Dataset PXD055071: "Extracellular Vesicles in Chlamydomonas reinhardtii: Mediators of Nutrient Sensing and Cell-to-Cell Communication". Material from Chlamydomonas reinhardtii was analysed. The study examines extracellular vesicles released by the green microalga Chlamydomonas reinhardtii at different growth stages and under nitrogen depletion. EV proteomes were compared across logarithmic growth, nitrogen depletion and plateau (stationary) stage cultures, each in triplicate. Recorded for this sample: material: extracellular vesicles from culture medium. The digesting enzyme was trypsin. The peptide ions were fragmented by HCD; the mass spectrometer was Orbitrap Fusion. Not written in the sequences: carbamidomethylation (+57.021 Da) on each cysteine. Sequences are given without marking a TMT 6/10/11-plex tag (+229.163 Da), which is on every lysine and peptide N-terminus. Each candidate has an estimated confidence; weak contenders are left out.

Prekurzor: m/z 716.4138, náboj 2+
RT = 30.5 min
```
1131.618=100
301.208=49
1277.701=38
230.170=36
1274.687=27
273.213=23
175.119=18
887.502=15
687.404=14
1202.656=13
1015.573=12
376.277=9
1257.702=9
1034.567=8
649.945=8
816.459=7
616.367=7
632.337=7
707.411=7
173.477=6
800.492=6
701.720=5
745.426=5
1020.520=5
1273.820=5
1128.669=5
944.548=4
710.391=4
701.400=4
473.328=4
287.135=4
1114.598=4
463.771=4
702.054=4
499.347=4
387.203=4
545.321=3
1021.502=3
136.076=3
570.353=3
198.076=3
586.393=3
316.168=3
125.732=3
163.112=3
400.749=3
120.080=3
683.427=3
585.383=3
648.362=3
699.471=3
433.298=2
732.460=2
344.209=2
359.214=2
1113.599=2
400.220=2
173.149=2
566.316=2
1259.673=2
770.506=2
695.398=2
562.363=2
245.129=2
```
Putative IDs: {"APFAALSGALER": "99%"}
PTMs: only the fixed ones
Intensity explained: 65%
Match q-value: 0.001
Source protein: VHS domain-containing protein (CHLRE_06g302600v5, A0A2K3DR27)
Residues: 268-279
Species: Chlamydomonas reinhardtii
Precursor neutral mass: 1430.813 Da
Residues whose order the peaks leave open: none
Peak identities:
mz,ion
175.119,y1
632.337,y6
745.426,y7
816.459,y8
1034.567,y10
1131.618,y11
566.316,y11++
301.208,b1
545.321,b3
616.367,b4
687.404,b5
800.492,b6
887.502,b7
944.548,b8
1015.573,b9
1128.669,b10
1257.702,b11
287.135,y2-NH3
400.220,y3-NH3
1113.599,y11-H2O
1114.598,y11-NH3
273.213,a1
707.411,precursor-H2O++
245.129,internal PF
316.168,internal PFA
387.203,internal PFAA
120.080,F immonium
230.170,tag ion